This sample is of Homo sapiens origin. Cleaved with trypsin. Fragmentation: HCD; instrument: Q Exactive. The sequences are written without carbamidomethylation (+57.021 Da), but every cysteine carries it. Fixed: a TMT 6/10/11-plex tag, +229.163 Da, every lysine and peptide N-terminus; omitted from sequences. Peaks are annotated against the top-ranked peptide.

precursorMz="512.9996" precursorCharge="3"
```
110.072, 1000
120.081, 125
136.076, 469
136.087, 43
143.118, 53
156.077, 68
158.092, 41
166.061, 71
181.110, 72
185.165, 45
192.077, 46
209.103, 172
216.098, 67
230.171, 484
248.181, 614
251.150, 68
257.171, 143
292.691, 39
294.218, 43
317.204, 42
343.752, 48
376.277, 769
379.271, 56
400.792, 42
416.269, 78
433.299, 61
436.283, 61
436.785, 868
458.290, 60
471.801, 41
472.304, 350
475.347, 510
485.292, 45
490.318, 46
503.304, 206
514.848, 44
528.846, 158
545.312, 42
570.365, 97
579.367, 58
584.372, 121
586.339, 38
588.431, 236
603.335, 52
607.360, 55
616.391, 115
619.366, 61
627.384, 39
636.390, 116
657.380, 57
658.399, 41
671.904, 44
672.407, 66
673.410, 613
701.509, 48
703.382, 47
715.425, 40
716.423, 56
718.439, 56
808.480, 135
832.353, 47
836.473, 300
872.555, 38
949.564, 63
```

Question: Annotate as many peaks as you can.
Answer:
* 376.277 = y1
* 475.347 = y2
* 588.431 = y3
* 701.509 = y4
* 317.204 = b1
* 416.269 = b2
* 503.304 = b3
* 616.391 = b4
* 673.410 = b5
* 836.473 = b6
* 949.564 = b7
* 485.292 = b3-H2O
* 808.480 = a6
* 136.076 = imm(Y)
* 230.171 = tag ion

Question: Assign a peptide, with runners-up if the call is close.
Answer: SVSIGYLLVK
Certainty: 99%

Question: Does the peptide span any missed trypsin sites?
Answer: No missed cleavages.